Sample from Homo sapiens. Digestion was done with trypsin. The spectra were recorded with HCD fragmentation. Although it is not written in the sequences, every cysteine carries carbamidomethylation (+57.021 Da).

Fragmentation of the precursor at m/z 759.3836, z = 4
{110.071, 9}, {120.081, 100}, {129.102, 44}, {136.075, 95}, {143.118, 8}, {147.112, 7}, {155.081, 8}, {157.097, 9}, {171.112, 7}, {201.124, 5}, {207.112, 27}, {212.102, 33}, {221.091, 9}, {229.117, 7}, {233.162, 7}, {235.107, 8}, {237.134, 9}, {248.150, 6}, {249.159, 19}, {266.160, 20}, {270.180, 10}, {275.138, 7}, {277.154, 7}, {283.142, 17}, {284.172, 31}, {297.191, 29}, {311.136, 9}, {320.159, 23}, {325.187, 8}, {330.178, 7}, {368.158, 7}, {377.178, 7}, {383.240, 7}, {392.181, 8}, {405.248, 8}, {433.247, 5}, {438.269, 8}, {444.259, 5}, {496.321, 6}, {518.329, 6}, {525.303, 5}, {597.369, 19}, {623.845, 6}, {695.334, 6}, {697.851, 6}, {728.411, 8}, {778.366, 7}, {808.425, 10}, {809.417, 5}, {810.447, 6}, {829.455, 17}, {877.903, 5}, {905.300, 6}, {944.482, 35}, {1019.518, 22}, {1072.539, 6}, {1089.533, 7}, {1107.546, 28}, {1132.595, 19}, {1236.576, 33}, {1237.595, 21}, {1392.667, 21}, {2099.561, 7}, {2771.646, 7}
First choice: LGVYIDFPGGILSFYGVEYDTMTLVHK
ID confidence: 0.99
Mods: none; Elemental formula: C144H212N30O40S; Backbone bonds with an ion: 18 of 26; Protein: Tripartite motif-containing protein 16 (TRIM16, O95361); Position in protein: 495-521; Residues the ladder does not order: L1-G2, I5-F7, P8-G10, L12-F14, G16-V17
What each peak is:
110.071 → imm(H)
120.081 → imm(F)
129.102 → y1-18
136.075 → imm(Y)
143.118 → a2
147.112 → y1
155.081 → PG internal
157.097 → GV internal
171.112 → b2
201.124 → LS internal
207.112 → SF-28 internal
212.102 → PGG internal
221.091 → YG internal
229.117 → ID internal
235.107 → SF internal
237.134 → VH internal
266.160 → y2-18
270.180 → b3
277.154 → y7(3+)
283.142 → FY-28 internal
284.172 → y2
311.136 → FY internal
320.159 → GVY internal
325.187 → PGGI internal
368.158 → FYG internal
383.240 → y3
392.181 → YID internal
405.248 → a4
433.247 → b4
438.269 → PGGIL internal
496.321 → y4
525.303 → PGGILS internal
597.369 → y5
728.411 → y6
778.366 → y13(2+)
808.425 → b7
829.455 → y7
944.482 → y8
1019.518 → b10
1089.533 → y9-18
1107.546 → y9
1132.595 → b11
1236.576 → y10
1392.667 → y12